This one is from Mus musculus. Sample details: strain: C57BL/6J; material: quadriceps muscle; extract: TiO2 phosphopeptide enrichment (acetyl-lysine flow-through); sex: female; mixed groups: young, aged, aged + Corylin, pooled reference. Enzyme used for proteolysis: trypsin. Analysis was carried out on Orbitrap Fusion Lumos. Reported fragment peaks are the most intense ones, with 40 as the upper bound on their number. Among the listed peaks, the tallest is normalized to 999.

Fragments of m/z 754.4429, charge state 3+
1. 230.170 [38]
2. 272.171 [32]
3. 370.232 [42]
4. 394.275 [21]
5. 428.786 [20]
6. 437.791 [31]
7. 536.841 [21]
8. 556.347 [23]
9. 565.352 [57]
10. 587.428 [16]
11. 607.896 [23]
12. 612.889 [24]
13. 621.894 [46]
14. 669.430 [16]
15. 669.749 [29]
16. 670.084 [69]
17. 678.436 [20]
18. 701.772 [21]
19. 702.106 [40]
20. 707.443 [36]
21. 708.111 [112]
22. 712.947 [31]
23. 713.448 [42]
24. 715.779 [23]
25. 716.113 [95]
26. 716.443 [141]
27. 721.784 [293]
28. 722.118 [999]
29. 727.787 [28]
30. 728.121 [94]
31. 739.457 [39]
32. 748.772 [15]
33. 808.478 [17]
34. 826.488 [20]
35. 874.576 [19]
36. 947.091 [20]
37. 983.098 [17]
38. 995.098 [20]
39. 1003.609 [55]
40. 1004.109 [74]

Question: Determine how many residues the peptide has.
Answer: The peptide is 16 residues long.

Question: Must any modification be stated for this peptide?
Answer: Yes, modified as follows: a TMT 6/10/11-plex tag on the N-terminus, a TMT 6/10/11-plex tag on K1 and phosphorylation on S10.

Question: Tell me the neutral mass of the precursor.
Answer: It comes to 2260.307 Da, via (m/z − 1.00728) × 3.

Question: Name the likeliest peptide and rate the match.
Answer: (+229.16)-K(+229.16)LSSPTGLLS(+79.97)PTLRPR
Probability correct: 98%

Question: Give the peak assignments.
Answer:
* 230.17 = tag ion
* 272.17 = y2
* 370.23 = y6++
* 394.28 = b3++
* 428.79 = b4-H2O++
* 437.79 = b4++
* 536.84 = b6++
* 556.35 = b7-H2O++
* 565.35 = b7++
* 587.43 = b1
* 612.89 = b8-H2O++
* 621.89 = b8++
* 669.43 = b9-H2O++
* 678.44 = b9++
* 712.95 = b10-H3PO4++
* 713.45 = b10-H3PO4++ isotope
* 721.78 = precursor-H3PO4+++
* 739.46 = y6
* 748.77 = precursor-NH3+++
* 808.48 = y7-H3PO4
* 874.58 = b4

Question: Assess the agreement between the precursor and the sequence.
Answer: Expected m/z 754.4431; deviation -0.2 ppm.

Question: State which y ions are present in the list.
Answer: y2 and y6.